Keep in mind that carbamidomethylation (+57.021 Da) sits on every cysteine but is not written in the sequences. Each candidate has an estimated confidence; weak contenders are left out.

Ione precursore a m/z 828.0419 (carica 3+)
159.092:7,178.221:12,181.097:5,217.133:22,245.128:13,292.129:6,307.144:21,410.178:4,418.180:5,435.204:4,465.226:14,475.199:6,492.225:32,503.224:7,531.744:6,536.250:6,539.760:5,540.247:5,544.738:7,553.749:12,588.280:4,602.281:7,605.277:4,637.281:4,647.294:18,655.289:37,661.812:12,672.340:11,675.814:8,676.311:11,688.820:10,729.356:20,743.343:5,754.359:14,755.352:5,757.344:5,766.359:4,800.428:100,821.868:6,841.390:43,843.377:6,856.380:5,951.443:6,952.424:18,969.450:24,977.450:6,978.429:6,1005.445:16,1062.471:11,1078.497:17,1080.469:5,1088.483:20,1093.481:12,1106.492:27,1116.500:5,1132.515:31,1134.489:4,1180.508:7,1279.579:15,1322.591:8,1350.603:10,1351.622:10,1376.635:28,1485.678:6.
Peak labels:
mz,ion
307.144,y2 +CK
435.204,y3 +Q
492.225,y4 +G
655.289,y5 +Y
754.359,y6 +V
841.390,y7 +S
969.450,y8 +Q
1132.515,y9 +Y
1279.579,y10 +F
1376.635,y11 +P
688.820,y11^2+
1005.445,b8
503.224,b8^2+
1106.492,b9 +T
553.749,b9^2+
602.281,b10^2+ +P
1350.603,b11 +F
675.814,b11^2+
757.344,b12^2+ +Y
418.180,y3-NH3
475.199,y4-NH3
951.443,y8-H2O
952.424,y8-NH3
544.738,b9-H2O^2+
977.450,a8
1078.497,a9
217.133,int(PF-CO)
245.128,int(PF)
292.129,int(YQ)
536.250,int(PFYQ)
159.092,imm. W
676.311,b11^2+ M+1
Ranked matches:
* KAWRDCGMTPFYQSVYGQCK - 99%
Elemental formula: C109H160N30O31S3 | Intensity explained: 58% | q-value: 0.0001

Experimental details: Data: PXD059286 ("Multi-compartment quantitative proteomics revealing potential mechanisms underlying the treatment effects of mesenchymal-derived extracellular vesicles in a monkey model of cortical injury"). Species of origin: Macaca mulatta. Sample details: material: depleted plasma; health: cortical injury of primary motor cortex; time: 14 days after injury (before second infusion). The peptides come from proteins digested with trypsin. Data were collected with HCD fragmentation on Orbitrap Fusion Lumos.